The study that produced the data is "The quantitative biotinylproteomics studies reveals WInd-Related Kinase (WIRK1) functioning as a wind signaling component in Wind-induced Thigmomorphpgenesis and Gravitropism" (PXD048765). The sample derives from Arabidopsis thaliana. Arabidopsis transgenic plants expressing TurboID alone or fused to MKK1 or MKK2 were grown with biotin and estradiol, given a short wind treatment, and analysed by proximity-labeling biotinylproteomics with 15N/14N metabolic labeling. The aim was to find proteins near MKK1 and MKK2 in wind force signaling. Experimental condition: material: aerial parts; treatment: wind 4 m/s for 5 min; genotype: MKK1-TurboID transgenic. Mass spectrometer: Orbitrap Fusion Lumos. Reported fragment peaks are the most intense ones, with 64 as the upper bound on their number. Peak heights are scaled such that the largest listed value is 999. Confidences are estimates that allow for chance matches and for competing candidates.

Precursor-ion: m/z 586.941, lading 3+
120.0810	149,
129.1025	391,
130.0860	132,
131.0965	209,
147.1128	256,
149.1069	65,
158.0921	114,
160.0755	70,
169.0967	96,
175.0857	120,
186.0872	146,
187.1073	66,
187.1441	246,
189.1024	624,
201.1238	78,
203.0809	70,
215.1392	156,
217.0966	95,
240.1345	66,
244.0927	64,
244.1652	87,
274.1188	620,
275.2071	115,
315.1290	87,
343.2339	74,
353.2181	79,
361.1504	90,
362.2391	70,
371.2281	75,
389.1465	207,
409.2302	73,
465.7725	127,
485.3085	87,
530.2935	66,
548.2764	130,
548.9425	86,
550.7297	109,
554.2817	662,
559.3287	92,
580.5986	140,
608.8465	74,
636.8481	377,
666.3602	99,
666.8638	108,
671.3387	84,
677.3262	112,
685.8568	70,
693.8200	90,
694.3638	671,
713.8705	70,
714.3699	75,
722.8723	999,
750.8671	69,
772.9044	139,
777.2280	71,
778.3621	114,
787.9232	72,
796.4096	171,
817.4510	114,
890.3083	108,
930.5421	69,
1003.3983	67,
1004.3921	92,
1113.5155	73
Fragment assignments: {"147.1128": "y1 +K", "275.2071": "y2 +K", "817.4510": "y7", "409.2302": "y7++", "930.5421": "y8 +I", "465.7725": "y8++", "530.2935": "y9++ +E", "636.8481": "y11++ +VN", "694.3638": "y12++ +D", "722.8723": "y13++ +G", "796.4096": "y14++ +F", "129.1025": "y1-H2O", "130.0860": "y1-NH3", "685.8568": "y12-NH3++", "713.8705": "y13-H2O++", "217.0966": "b2-H3PO4", "274.1188": "b3-H3PO4", "389.1465": "b4-H3PO4", "693.8200": "b13-H3PO4++", "554.2817": "prec-H3PO4+++", "244.0927": "internal NE", "120.0810": "imm(F)", "714.3699": "y13-H2O++ 13C"}
Peptide matches:
* S(+79.97)FGDVNEIGAREEKK: 0.99
Mods: phosphorylation on S1
Calculated monoisotopic mass: 1757.7985 Da
Share of listed intensity explained: 55%
Cleavages seen: 9 of 14
Protein match: Probable clathrin assembly protein At4g32285 (At4g32285, Q8S9J8)
Position in protein: 207-221
Observed mass: 1757.801 Da
Stretches of unproven order: V5-N6, G9-E13